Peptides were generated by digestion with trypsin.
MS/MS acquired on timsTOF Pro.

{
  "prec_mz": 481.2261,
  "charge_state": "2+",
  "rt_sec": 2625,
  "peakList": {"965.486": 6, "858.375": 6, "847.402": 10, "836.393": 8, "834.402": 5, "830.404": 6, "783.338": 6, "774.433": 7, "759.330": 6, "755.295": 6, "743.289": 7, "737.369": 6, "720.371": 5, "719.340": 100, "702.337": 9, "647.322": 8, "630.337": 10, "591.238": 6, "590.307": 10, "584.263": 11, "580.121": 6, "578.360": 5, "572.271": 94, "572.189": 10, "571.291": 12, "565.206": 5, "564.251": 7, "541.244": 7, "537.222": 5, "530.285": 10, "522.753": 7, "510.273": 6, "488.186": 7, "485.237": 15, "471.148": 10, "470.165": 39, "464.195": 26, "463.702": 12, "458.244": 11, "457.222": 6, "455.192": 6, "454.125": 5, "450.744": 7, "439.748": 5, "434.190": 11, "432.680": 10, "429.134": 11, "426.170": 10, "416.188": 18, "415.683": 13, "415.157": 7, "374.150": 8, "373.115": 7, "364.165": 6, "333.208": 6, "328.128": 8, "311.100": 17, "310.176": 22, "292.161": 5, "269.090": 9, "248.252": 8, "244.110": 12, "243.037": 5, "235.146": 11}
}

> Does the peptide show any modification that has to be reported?
The answer is no.

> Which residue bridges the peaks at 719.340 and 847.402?
Spacing 128.062 -> glutamine (Q), residue mass 128.059.

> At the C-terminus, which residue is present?
That is lysine (K).

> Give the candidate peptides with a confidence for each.
NQFDFYK, probability 0.95

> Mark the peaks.
310.176 y2 | 572.271 y4 | 719.340 y5 | 847.402 y6 | 415.683 y6-NH3^2 | 488.186 b4-NH3

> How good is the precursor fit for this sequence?
The calculated m/z is 481.2243, so the error is +3.7 ppm.

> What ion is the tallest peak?
Assignment for m/z 719.340: y5, i.e. the last 5 residues (FDFYK), charge 1+.

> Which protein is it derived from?
Uncharacterized protein (SAMN05444388_11124, A0A1M5T826), residues 582 to 588.